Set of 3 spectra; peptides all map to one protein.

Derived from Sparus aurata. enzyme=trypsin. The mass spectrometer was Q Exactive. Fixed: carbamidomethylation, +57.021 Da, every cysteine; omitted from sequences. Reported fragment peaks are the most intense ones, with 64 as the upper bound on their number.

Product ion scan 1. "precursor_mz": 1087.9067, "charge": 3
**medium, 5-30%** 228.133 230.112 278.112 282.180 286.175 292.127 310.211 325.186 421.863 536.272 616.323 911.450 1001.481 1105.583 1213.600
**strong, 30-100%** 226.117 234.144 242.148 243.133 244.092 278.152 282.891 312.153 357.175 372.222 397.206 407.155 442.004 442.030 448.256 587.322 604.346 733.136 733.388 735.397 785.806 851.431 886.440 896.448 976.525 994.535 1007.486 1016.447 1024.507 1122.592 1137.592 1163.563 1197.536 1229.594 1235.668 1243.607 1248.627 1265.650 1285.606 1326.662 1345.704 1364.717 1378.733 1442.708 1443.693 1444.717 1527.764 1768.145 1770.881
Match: LMGVHLETLQLEYQDLLQLQYEGVAVMK (99%)
Peak assignments: 228.13 [GVA internal]; 242.15 [LQ internal]; 243.13 [LE internal]; 244.09 [QD internal]; 278.15 [y2]; 292.13 [YQ internal]; 357.18 [QDL internal]; 407.16 [YQD internal]; 448.26 [y4]; 587.32 [y6-17]; 604.35 [y6]; 733.39 [y7]; 896.45 [y8]; 976.53 [b9-18]; 994.54 [b9]; 1007.49 [y9-17]; 1024.51 [y9]; 1122.59 [b10]; 1137.59 [y10]; 1235.67 [b11]; 1248.63 [y11-17]; 1265.65 [y11]; 1364.72 [b12]; 1378.73 [y12]

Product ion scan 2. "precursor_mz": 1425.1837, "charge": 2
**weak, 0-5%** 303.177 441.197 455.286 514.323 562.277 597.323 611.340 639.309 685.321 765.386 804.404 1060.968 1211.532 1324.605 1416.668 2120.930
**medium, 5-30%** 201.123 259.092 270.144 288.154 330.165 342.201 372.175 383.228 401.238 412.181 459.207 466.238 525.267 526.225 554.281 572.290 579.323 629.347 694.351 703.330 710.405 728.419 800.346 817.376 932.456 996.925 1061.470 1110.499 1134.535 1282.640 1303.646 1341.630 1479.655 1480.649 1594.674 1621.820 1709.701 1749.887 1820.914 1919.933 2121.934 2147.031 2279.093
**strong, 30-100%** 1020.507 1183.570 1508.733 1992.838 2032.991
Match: TVEELMNPDAQLPEVYPSAADLYQR (99%)
Peak assignments: 201.12 [b2]; 259.09 [EE internal]; 303.18 [y2]; 330.17 [b3]; 372.18 [EEL internal]; 412.18 [PDAQ internal]; 441.20 [b4-18]; 459.21 [b4]; 466.24 [y3]; 525.27 [PDAQL internal]; 554.28 [b5-18]; 572.29 [b5]; 579.32 [y4]; 685.32 [b6-18]; 694.35 [y5]; 703.33 [b6]; 765.39 [y6]; 800.35 [b7-17]; 817.38 [b7]; 1020.51 [y9]; 1183.57 [y10]; 1211.53 [b11-17]; 1282.64 [y11]; 1324.61 [b12-17]; 1341.63 [b12]; 1416.67 [parent-17^2]; 1508.73 [y13]; 1621.82 [y14]; 1749.89 [y15]; 1820.91 [y16]; 2032.99 [y18]; 2147.03 [y19]

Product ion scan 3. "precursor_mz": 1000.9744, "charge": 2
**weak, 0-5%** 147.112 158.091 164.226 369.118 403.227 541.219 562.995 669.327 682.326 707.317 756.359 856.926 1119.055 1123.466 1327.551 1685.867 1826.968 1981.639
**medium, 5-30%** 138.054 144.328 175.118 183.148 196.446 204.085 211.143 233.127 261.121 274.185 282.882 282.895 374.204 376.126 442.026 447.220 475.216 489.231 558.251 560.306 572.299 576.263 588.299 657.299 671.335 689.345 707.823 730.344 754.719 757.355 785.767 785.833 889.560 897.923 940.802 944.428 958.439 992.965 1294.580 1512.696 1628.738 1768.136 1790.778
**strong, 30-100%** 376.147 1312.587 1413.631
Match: LPYDVTPEQAMSHEEVR (99%)
Peak assignments: 158.09 [y1-17]; 175.12 [y1]; 183.15 [a2]; 211.14 [b2]; 233.13 [PY-28 internal]; 261.12 [PY internal]; 274.19 [y2]; 374.20 [b3]; 376.15 [PYD internal]; 403.23 [y3]; 475.22 [PYDV internal]; 489.23 [b4]; 560.31 [a5]; 576.26 [PYDVT internal]; 588.30 [b5]; 669.33 [y5]; 671.34 [b6-18]; 689.35 [b6]; 707.32 [y12^2]; 707.82 [y12^2 iso1]; 756.36 [y6]; 944.43 [y16^2]; 958.44 [y8]; 1294.58 [y11-18]; 1312.59 [y11]; 1413.63 [y12]; 1512.70 [y13]; 1790.78 [y15]

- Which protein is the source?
  IQ motif containing GTPase activating protein 1 (IQGAP1, A0A671W2W0).